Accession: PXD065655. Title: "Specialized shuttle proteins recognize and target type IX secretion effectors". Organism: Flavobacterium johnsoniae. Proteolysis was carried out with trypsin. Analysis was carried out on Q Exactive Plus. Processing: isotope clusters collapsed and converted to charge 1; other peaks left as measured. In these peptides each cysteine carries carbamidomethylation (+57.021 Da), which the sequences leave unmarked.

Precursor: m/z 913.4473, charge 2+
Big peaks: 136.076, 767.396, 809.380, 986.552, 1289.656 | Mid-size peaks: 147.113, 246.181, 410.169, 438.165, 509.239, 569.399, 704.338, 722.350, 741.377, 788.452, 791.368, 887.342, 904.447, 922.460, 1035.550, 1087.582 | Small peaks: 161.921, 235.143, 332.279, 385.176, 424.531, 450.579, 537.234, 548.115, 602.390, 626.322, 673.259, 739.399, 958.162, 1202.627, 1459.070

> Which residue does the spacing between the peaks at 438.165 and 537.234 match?
The gap equals 99.069 and corresponds to valine (V), which has a residue mass of 99.068.

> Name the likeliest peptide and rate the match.
(pyro)-QYYVSDTPTADIKDVK - firm

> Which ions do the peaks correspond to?
136.076 → Y immonium
147.113 → y1
246.181 → y2
410.169 → a3
438.165 → b3
509.239 → a4
537.234 → b4
602.390 → y5
767.396 → y14-H2O²⁺
788.452 → y7
904.447 → parent-H2O²⁺
986.552 → y9
1202.627 → y11
1289.656 → y12

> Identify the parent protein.
Peptidase M1 membrane alanine aminopeptidase domain-containing protein (SAMN05444388_101130, A0A1M5FVS1), residues 584 to 599.